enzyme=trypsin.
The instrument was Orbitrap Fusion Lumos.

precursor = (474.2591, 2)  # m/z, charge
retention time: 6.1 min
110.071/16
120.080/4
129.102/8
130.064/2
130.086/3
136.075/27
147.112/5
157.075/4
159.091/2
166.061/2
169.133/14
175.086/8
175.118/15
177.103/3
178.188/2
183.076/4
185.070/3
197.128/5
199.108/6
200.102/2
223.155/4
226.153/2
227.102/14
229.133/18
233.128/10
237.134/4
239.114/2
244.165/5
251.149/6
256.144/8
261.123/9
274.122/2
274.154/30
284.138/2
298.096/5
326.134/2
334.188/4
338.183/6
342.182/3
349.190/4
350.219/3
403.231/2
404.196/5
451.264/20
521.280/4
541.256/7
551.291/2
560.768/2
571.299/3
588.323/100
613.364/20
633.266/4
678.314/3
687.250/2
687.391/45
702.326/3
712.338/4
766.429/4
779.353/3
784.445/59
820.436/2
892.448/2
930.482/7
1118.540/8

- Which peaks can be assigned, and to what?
  immonium H	110.071
immonium Y	136.075
int PV-CO	169.133
y1	175.118
int PV	197.128
int HI-CO	223.155
a2	233.128
int VH	237.134
int HI	251.149
b2	261.123
int PVH	334.188
y2	338.183
b3-H2O	342.182
int VHI	350.219
y3	451.264
y4-NH3	571.299
y4	588.323
y5	687.391
y6	784.445

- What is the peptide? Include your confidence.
  YPVHIYR
Probability: 0.99

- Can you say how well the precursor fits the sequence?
  m/z calculated: 474.2585. Resulting error: +1.2 ppm.

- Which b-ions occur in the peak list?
  b2.

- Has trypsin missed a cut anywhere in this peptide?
  None present.

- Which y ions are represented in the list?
  y1, y2, y3, y4, y5 and y6.